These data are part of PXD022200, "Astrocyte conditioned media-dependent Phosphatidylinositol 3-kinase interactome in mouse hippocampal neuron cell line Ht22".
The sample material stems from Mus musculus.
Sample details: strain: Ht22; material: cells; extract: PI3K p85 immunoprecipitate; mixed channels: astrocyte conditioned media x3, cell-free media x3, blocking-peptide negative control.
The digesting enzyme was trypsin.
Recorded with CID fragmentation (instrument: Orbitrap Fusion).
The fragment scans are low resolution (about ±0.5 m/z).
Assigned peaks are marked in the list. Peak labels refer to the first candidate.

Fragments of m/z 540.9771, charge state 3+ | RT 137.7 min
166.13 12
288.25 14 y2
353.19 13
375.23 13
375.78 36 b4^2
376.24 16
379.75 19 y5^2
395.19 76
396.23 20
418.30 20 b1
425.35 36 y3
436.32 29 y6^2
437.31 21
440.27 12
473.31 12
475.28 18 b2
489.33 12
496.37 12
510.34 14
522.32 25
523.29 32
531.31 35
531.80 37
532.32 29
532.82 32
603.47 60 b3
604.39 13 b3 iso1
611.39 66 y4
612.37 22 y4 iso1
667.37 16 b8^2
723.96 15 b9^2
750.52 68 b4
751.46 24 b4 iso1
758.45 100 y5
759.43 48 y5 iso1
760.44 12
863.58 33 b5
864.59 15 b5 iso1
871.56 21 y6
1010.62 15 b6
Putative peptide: [iTRAQ8plex]-IGQFLFWHLR
Confidence: 99%
Chemical formula: C73[13C]7H117N20[15N]O15 | Mass error: -9.2 ppm | Explained intensity: 61% | Backbone bonds with an ion: 9 of 9 | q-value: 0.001 | Precursor neutral mass: 1619.909 Da | Order taken from the database: none